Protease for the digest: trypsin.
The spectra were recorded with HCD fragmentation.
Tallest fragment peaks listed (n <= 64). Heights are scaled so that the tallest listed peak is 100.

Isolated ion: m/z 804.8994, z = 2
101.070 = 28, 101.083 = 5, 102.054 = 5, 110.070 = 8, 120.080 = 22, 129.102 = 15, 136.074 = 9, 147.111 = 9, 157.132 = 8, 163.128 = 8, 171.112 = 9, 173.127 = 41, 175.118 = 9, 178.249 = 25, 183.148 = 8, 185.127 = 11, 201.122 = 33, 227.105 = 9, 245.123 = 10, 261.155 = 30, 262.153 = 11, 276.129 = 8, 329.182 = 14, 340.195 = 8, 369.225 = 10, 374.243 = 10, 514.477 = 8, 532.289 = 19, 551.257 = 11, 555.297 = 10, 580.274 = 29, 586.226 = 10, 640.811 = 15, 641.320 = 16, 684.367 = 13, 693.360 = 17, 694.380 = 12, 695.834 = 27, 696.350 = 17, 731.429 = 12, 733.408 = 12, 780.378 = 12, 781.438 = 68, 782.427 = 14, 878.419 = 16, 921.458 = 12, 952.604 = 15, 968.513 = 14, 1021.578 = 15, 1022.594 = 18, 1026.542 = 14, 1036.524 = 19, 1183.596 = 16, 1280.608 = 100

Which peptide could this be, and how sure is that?
* SLQPFDDLLGDFNK (prob. 99%)

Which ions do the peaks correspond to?
| m/z | ion |
|---|---|
| 1280.61 | y11 |
| 173.13 | a2 |
| 201.12 | b2 |
| 261.16 | y2 |
| 580.27 | y5 |
| 101.07 | Q immonium |
| 695.83 | y12-H2O²⁺ |
| 120.08 | F immonium |
| 693.36 | y6 |
| 640.81 | y11²⁺ |
| 129.10 | y1-H2O |
| 329.18 | b3 |
| 921.46 | y8 |
| 555.30 | b5-H2O |
| 147.11 | y1 |